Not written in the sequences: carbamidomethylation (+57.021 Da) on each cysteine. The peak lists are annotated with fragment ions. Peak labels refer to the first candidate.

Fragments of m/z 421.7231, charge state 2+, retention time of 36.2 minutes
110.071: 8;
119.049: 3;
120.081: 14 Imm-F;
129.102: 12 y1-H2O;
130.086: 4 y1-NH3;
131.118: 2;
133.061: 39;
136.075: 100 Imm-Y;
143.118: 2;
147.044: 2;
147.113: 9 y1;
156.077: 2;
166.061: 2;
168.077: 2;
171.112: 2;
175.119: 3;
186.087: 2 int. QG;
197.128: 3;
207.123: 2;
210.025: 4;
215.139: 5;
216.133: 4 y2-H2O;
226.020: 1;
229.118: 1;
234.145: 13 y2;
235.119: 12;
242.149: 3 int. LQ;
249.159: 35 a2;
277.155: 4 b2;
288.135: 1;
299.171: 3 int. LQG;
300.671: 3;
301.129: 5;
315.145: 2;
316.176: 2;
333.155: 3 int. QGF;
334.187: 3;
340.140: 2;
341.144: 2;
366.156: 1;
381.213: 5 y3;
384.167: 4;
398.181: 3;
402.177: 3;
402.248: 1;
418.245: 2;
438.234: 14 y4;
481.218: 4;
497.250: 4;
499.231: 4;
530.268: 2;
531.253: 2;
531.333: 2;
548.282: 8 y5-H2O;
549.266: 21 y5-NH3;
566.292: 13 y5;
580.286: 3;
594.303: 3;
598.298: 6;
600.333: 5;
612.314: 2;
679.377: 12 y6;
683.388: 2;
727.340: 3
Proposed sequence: YLQGFSK
Probability: 99%
Elemental formula: C40H59N9O11
Monoisotopic mass: 841.4334 Da
Neutral mass: 841.432 Da
Termini: one end was not made by the enzyme
Stretches of unproven order: none

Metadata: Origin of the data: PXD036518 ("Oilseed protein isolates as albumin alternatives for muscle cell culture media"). The study tests bulk oilseed protein isolates from rapeseed, cottonseed and soybean as cheap replacements for recombinant albumin in serum-free media for bovine muscle stem cells. The isolates were characterized by shotgun proteomics to relate their protein composition to their function in culture. Experimental condition: organism: Glycine max; material: soybean protein isolate; extract: alkaline extraction, acid precipitation, soluble at pH 7.2, ultrafiltration 3 kDa. Peptides were generated by digestion with trypsin. Instrument: Orbitrap Exploris 480 (fragmentation by HCD).